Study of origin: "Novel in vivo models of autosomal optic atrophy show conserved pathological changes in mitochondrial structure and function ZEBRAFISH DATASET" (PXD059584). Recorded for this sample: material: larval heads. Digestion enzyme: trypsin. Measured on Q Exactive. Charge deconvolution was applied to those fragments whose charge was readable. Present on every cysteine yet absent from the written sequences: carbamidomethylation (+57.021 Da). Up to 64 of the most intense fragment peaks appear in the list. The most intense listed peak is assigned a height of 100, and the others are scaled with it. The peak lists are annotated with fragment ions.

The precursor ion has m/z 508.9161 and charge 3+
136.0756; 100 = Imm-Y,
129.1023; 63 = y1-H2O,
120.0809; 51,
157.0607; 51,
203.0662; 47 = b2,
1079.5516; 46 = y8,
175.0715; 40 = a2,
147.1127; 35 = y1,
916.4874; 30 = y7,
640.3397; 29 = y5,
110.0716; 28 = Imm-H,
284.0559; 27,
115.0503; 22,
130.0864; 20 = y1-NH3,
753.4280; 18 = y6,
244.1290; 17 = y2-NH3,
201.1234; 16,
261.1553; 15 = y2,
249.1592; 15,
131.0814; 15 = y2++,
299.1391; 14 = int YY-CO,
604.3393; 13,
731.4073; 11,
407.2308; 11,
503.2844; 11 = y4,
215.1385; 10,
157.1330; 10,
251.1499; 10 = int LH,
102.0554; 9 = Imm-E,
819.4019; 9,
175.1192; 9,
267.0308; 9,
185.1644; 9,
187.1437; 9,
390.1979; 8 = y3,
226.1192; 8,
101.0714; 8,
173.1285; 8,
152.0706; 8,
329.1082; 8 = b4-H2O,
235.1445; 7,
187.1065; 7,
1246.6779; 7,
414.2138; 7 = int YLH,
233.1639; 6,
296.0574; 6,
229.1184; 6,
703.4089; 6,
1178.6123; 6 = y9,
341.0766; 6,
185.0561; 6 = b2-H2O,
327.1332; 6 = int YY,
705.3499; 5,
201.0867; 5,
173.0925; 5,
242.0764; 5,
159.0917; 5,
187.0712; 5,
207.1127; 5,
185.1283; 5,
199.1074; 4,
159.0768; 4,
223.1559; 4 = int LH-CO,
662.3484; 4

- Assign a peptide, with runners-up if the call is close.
  #1 SDSGVYYLHLENK: 0.99